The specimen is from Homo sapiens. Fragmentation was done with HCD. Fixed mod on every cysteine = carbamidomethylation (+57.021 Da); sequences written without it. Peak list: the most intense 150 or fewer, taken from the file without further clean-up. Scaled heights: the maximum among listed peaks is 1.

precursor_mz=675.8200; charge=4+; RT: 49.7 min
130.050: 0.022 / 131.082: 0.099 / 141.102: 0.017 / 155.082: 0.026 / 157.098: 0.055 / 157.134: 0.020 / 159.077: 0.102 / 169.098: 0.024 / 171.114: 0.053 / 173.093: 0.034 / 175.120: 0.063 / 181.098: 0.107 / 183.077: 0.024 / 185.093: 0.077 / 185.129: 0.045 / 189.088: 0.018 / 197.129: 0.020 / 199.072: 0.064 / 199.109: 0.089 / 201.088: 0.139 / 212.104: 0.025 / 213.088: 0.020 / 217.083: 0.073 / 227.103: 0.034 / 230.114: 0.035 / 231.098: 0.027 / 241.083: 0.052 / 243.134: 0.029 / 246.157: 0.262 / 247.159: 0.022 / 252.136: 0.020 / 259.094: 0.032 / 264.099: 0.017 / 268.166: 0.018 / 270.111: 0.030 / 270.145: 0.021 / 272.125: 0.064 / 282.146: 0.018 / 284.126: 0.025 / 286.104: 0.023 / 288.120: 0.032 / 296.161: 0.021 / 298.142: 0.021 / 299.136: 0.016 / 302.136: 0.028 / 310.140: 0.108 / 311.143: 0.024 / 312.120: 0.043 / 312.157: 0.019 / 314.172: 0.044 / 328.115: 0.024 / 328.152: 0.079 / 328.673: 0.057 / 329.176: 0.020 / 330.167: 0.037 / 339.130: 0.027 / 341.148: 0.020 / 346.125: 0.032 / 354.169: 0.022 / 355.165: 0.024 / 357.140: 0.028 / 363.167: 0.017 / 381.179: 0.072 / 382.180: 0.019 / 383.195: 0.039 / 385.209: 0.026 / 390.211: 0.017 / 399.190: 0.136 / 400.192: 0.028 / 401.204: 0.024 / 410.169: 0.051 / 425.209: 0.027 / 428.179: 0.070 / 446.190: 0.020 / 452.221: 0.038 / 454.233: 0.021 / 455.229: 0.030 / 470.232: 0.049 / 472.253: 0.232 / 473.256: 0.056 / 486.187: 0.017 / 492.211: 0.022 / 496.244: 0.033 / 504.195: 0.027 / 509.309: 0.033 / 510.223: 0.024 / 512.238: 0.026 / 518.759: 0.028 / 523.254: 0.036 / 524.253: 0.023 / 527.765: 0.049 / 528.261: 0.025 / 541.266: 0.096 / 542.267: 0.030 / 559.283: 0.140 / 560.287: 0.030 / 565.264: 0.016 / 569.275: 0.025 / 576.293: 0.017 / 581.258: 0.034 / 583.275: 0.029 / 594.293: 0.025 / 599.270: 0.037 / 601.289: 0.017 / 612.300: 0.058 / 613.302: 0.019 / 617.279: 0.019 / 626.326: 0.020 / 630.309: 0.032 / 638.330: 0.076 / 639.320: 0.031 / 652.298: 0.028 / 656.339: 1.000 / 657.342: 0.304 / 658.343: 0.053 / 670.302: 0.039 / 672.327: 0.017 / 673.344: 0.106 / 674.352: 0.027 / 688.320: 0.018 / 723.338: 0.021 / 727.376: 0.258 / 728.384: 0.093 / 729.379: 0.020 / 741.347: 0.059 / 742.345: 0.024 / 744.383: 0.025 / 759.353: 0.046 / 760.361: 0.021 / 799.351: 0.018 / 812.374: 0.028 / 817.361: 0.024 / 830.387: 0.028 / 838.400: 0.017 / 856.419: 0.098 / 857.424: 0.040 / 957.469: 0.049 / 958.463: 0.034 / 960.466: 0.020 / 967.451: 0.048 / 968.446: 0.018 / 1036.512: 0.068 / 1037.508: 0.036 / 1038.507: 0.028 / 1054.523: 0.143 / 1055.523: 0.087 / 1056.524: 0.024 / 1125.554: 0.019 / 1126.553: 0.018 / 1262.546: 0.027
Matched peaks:
mz,ion
656.34,y6
657.34,y6+i
246.16,y2
727.38,y7
472.25,y4
1054.52,y10
201.09,int(AE)
399.19,int(EAPT)
310.14,int(PTE-18)
181.10,int(PT-18)
159.08,b2
131.08,a2
856.42,y8
541.27,b6-18
728.38,y7+i
199.11,int(PT)
1055.52,y10+i
328.15,int(PTE)
185.09,int(PS)
638.33,y6-18
217.08,int(SE)
428.18,b5-18
1036.51,y10-18
199.07,int(SE-18)
272.13,int(AEA)
175.12,y1
741.35,b8-18
612.30,b7-18
328.67,y6(2+)
473.26,y4+i
157.10,int(PS-28)
171.11,int(PT-28)
658.34,y6+2i
241.08,int(EE-18)
527.77,y10(2+)
470.23,y9-18(2+)
957.47,y9
759.35,b8
185.13,int(LA)
314.17,int(ELA)
857.42,y8+i
330.17,int(SEL)
1037.51,y10-18+i
230.11,b3
173.09,int(AE-28)
227.10,int(PE)
496.24,int(PTEAP)
288.12,int(ASE)
630.31,b7
346.13,int(SEE)
259.09,int(EE)
455.23,y4-17
270.11,int(ASE-18)
542.27,b6-18+i
583.28,int(PTEAPS)
243.13,int(EL)
830.39,b9
400.19,int(EAPT)+i
518.76,y10-18(2+)
302.14,int(TEA)
1038.51,y10-18+2i
1262.55,b13
231.10,int(TE)
385.21,int(LAEA)
528.26,y10(2+)+i
284.13,int(TEA-18)
212.10,b3-18
1056.52,y10+2i
183.08,int(AE-18)
742.35,b8-18+i
169.10,int(AP)
401.20,int(ASEL)
311.14,int(PTE-18)+i
328.12,int(SEE-18)
247.16,y2+i
760.36,b8+i
298.14,int(EAP)
296.16,int(ELA-18)
270.15,int(APT)
213.09,int(TE-18)
157.13,int(LA-28)
252.14,int(APT-18)
446.19,b5
329.18,y6(2+)+i
312.16,int(SEL-18)
613.30,b7-18+i
1125.55,y11
189.09,int(SE-28)
1126.55,y11+i
282.15,int(PSP)
141.10,int(AP-28)
299.14,b4-18
Ranking: {"SAASELAEASSEELAEAPTEAPSPEAR": "secure"}
Modifications: none; Theoretical neutral mass: 2699.2410 Da; Precursor error: +3.7 ppm; Explained intensity: 78%; Cleavages seen: 16 of 26; Observed mass: 2699.251 Da; Residues whose order the peaks leave open: S1-A2, S4-E5, L6-A7, S10-E13, L14-E16, P22-S23, P24-E25